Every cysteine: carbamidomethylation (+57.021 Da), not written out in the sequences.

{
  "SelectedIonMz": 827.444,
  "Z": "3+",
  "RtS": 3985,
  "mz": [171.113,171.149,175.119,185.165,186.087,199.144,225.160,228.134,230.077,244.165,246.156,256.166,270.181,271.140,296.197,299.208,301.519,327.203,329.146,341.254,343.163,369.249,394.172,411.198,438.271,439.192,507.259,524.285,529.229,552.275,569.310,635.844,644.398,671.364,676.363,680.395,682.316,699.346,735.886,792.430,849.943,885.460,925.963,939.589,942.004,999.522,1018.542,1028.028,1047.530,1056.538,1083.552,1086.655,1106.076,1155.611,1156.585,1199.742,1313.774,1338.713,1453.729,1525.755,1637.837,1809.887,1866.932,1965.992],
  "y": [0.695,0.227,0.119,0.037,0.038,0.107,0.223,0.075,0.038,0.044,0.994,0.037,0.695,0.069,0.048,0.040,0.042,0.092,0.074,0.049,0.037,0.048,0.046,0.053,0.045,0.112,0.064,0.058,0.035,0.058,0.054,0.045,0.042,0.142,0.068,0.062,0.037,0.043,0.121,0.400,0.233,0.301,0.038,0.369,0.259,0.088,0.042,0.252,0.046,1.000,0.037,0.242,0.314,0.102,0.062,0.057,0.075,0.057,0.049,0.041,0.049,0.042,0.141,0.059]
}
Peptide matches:
* AVVVGGDLADLEAGLAALAAGREDAR - confident
Elemental formula: C105H178N32O37 | Backbone bonds with an ion: 14 of 25 | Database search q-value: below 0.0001 | Neutral mass: 2479.310 Da | Order not shown by the fragments: A1-V2, G14-D24
Ion assignments:
171.113 b2
171.149 int. VV-CO
175.119 y1
199.144 int. VV
230.077 int. GGD
246.156 y2
256.166 int. VVG
270.181 b3
327.203 int. AALA
329.146 int. VGGD
341.254 a4
343.163 int. GGDL
369.249 b4
635.844 y13++
671.364 y14++
735.886 y15++
792.430 y16++
849.943 y17++
885.460 y18++
942.004 y19++
999.522 y20++
1028.028 y21++
1047.530 y22-H2O++
1056.538 y22++
1083.552 y11-NH3
1106.076 y23++
1155.611 y24++
1453.729 y15-NH3

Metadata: The sample was obtained from Streptomyces peucetius subsp. caesius. Enzymatic digestion was performed using trypsin. Spectra were acquired by HCD fragmentation; the instrument was Q Exactive HF.